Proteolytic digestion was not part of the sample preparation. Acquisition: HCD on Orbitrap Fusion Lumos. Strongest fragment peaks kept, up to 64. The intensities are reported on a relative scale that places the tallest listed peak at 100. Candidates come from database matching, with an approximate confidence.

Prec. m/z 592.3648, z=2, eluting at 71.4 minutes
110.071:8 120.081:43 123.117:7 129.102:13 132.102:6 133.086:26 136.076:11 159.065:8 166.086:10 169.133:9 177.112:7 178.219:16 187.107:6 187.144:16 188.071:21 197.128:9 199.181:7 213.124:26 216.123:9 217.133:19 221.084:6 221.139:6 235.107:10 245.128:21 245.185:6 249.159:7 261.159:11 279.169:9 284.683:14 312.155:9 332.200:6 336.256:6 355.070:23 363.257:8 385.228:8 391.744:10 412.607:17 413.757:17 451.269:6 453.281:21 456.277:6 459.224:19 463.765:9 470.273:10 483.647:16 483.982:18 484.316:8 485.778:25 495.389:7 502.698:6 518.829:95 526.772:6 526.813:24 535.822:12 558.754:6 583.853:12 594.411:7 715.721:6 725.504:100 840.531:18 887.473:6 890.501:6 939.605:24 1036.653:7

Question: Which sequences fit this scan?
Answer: FPVDPRKVLI
Match probability: 0.99
Other candidates: none

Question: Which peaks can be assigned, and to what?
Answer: y_6 (725.504), y_9++ (518.829), Imm-F (120.081), y_8 (939.605), b_9++ (526.813), b_2 (245.128), a_2 (217.133), b_4 (459.224), y_7 (840.531), precursor-NH3++ (583.853), b_8++ (470.273), internal PV (197.128), internal PVD (312.155), internal PV-CO (169.133), y_6++ (363.257), y_9 (1036.653), internal PRKVL (594.411), y_2 (245.185), y_1 (132.102)

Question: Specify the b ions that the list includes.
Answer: b2, b4, b8 and b9.

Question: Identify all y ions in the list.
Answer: y1, y2, y6, y7, y8 and y9.

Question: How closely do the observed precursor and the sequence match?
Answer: The error is +2.2 ppm relative to the theoretical m/z of 592.3635.

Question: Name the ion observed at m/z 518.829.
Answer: That peak, m/z 518.829, is y_9++: the last 9 residues (PVDPRKVLI), charge 2+.